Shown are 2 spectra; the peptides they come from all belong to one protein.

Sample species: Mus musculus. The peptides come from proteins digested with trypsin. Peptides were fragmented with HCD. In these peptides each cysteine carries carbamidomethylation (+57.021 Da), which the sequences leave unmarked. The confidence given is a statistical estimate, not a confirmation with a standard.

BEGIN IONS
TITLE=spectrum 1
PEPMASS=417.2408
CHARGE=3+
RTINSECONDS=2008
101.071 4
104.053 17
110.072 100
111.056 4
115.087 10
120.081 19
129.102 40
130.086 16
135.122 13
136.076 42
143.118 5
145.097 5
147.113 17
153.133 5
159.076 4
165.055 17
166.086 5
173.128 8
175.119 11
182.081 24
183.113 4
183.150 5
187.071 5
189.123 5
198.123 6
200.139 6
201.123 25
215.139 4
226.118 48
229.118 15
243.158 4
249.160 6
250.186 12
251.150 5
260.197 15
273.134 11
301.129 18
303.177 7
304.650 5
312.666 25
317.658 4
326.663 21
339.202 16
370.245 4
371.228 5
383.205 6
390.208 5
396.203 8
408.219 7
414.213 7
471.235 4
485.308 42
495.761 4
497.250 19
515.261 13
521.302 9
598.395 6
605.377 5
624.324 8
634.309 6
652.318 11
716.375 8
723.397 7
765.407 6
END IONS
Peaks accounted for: 101.07 imm Q, 110.07 imm H, 129.10 y1-H2O, 130.09 y1-NH3, 136.08 imm Y, 147.11 y1, 198.12 internal-PQ-CO, 215.14 internal-LT, 226.12 internal-PQ, 243.16 y4^2, 251.15 internal-HL, 260.20 y2, 273.13 a2, 301.13 b2, 317.66 b5-H2O^2, 326.66 b5^2, 339.20 internal-LPQ, 370.25 y3-H2O, 371.23 y3-NH3, 383.21 b6^2, 396.20 b3-H2O, 414.21 b3, 485.31 y4, 495.76 b8^2, 497.25 b4-H2O, 515.26 b4, 598.40 y5, 624.32 a5, 634.31 b5-H2O, 652.32 b5, 765.41 b6
Putative peptide: HYLTHLPQIK - secure

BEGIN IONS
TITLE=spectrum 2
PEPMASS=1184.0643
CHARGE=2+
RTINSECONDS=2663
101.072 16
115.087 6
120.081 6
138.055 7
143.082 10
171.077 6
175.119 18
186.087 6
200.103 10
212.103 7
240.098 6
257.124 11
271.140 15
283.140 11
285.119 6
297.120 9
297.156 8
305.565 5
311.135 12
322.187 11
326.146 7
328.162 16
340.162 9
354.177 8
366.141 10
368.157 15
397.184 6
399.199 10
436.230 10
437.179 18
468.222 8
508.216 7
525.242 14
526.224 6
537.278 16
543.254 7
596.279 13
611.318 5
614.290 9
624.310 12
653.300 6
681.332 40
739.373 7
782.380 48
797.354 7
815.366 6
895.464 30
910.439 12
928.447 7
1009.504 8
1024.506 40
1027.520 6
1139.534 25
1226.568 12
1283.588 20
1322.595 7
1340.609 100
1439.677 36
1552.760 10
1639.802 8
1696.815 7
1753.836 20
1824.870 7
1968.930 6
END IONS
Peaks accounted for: 101.07 imm Q, 115.09 a2, 120.08 imm F, 143.08 b2, 175.12 y1, 186.09 internal-QG, 200.10 internal-AQ, 257.12 internal-AQG, 271.14 b3, 311.14 b4-NH3, 322.19 y2, 328.16 b4, 399.20 b5, 436.23 y3, 525.24 b7-H2O, 526.22 b7-NH3, 537.28 y4, 543.25 b7, 596.28 b8-H2O, 614.29 b8, 624.31 y5, 653.30 b9-H2O, 681.33 y6, 782.38 y7, 797.35 b11-H2O, 815.37 b11, 895.46 y8, 910.44 b12-H2O, 928.45 b12, 1009.50 b13-H2O, 1024.51 y9, 1027.52 b13, 1139.53 y10, 1226.57 y11, 1283.59 y12, 1322.60 y13-H2O, 1340.61 y13, 1439.68 y14, 1552.76 y15, 1639.80 y16, 1696.82 y17, 1753.84 y18, 1824.87 y19, 1968.93 y21
Putative peptide: AAQGAGSAGGSLVGGSN[+0.9840]EITGSTNFR - secure

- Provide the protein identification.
  Matrix extracellular phosphoglycoprotein (Mepe, Q8K4L6).

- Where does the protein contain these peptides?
  HYLTHLPQIK (157-166), AAQGAGSAGGSLVGGSNEITGSTNFR (257-282).

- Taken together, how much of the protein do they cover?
  36 out of 441 residues (8%).